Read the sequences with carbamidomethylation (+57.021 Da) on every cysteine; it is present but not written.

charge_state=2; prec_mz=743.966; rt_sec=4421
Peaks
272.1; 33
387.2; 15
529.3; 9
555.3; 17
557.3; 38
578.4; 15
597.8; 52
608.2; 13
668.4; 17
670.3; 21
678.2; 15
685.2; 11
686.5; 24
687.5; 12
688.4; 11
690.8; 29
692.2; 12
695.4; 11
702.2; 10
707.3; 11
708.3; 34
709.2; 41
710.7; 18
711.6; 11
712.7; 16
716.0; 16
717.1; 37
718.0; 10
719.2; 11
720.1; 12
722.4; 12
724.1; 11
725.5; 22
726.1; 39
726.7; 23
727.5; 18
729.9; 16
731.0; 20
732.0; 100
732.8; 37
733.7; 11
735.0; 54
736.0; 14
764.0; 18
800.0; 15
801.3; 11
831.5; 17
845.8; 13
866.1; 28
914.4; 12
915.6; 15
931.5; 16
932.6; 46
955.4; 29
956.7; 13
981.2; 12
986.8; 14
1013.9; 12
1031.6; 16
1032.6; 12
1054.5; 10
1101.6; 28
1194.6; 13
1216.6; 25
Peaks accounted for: b6+ = 555.3; y6+ = 668.4; parent-H2O++ = 735.0; y7+ = 831.5; y8-NH3+ = 915.6; y8+ = 932.6; y9+ = 1031.6; y9+ iso1 = 1032.6
Proposed sequence: LGATLVTYPLLVVK
Est. probability: 0.90
Calculated mass: 1485.9171 Da | Bond coverage: 4 of 13 | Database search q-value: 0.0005

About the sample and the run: Proteins were proteolysed with trypsin. MS2 fragmentation method: CID. MS2 resolution: low (0.5 m/z tolerance).